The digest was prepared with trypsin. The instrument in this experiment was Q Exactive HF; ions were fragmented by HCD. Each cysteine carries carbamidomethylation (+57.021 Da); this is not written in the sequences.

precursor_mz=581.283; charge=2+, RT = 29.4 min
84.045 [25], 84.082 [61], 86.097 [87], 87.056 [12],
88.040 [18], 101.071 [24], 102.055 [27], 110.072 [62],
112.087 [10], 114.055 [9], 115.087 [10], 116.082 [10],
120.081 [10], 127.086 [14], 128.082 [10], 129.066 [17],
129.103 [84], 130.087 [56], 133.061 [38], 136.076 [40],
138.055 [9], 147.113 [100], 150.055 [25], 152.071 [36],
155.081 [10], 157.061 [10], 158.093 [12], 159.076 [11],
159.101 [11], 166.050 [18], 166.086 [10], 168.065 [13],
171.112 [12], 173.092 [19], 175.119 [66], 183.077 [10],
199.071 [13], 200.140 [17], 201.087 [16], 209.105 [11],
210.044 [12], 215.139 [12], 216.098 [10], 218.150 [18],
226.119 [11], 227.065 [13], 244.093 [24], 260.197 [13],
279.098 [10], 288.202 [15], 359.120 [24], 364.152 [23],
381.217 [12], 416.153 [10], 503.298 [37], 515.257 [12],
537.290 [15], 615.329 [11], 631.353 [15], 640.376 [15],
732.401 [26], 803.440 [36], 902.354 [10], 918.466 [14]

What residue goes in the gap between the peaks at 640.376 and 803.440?
The distance between the peaks is 163.064, which fits the residue mass of tyrosine (Y), 163.063.

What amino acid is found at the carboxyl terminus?
Lysine (K).

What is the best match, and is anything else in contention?
DQDYHATAIK
How sure: secure

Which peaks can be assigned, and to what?
immonium Q-NH3: 84.05
immonium K-NH3: 84.08
immonium L/I: 86.10
a1: 88.04
immonium Q: 101.07
immonium H: 110.07
y1-H2O: 129.10
y1-NH3: 130.09
immonium Y: 136.08
y1: 147.11
a2: 216.10
b2-NH3: 227.07
b2: 244.09
y2: 260.20
b3: 359.12
DYH internal: 416.15
y9-NH3²⁺: 515.26
y6: 640.38
y7: 803.44
b8: 902.35
y8: 918.47

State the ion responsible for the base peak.
m/z 147.113, ion y1, the last residue (K), charge 1+.